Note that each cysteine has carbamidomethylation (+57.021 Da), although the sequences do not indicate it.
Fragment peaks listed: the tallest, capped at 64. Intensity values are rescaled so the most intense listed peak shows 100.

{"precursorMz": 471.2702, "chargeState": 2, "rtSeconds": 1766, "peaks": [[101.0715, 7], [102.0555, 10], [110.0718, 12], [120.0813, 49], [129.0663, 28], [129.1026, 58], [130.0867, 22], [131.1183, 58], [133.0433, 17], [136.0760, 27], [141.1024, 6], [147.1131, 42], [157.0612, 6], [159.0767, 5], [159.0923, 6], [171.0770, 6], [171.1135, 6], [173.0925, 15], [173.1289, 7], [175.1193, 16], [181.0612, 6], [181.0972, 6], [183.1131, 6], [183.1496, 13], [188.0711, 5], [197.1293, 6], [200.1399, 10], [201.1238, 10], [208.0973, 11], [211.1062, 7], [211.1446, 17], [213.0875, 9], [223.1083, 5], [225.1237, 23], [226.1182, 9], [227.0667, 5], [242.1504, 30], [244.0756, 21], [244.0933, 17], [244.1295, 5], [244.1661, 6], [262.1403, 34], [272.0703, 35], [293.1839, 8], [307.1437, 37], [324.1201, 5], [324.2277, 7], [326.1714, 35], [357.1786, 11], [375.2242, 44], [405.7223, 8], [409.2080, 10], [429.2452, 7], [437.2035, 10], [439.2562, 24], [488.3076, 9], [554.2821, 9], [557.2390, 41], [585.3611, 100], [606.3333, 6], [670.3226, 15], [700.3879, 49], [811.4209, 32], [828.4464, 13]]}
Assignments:
- y1 +K, 147.1131
- y2 +D, 262.1403
- y3 +I, 375.2242
- y4 +I, 488.3076
- y5 +P, 585.3611
- y5++, 293.1839
- y6 +D, 700.3879
- y7 +Q, 828.4464
- b2 +LQ, 242.1504
- b3 +D, 357.1786
- y1-H2O, 129.1026
- y1-NH3, 130.0867
- y2-H2O, 244.1295
- y7-NH3, 811.4209
- y7-H2O++, 405.7223
- b2-NH3, 225.1237
- b4-NH3, 437.2035
- PII internal, 324.2277
- DPI internal, 326.1714
- DPII internal, 439.2562
- imm. Q, 101.0715
Candidate: LQDPIIDK
Assignment confidence: 0.99
PTMs: none
Monoisotopic mass: 940.5229 Da
Precursor mass error: +3.1 ppm
Bond coverage: 7 of 7
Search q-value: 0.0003
Termini: one end was not made by the enzyme
Residues whose order the peaks leave open: none

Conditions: Taxonomy: Actinia fragacea. Enzyme: trypsin. Setup: Q Exactive HF, HCD.